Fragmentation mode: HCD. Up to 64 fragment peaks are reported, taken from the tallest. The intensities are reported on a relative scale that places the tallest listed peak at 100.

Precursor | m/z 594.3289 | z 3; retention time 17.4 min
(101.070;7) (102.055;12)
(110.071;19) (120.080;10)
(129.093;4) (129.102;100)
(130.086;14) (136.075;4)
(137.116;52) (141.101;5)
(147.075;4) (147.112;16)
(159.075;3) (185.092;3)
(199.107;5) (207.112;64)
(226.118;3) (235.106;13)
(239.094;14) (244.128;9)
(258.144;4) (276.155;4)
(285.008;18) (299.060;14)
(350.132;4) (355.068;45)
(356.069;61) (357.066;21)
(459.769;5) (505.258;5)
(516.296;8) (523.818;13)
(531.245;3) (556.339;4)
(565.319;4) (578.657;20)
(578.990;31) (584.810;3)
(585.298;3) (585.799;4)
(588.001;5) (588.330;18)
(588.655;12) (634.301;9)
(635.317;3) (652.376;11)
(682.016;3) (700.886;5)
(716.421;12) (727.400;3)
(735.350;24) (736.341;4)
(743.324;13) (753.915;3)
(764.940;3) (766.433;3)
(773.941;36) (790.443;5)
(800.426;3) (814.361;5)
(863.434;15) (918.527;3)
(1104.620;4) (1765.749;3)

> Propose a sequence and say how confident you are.
SFDKAKLKKTETQEK
Certainty: almost certain, 99%

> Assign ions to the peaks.
immonium Q	101.070
immonium E	102.055
immonium F	120.080
y1-H2O	129.102
y1-NH3	130.086
y1	147.112
a2	207.112
b2	235.106
y4-H2O(2+)	244.128
y2-H2O	258.144
y2	276.155
b3	350.132
b8(2+)	459.769
y4	505.258
y13(3+)	516.296
b9(2+)	523.818
b5-H2O	531.245
y14(3+)	565.319
prec-H2O(3+)	588.330
prec-NH3(3+)	588.655
y5	634.301
y11(2+)	652.376
y12(2+)	716.421
y6	735.350
y13-H2O(2+)	764.940
y13(2+)	773.941
b7	790.443
y7	863.434
b8	918.527
y9	1104.620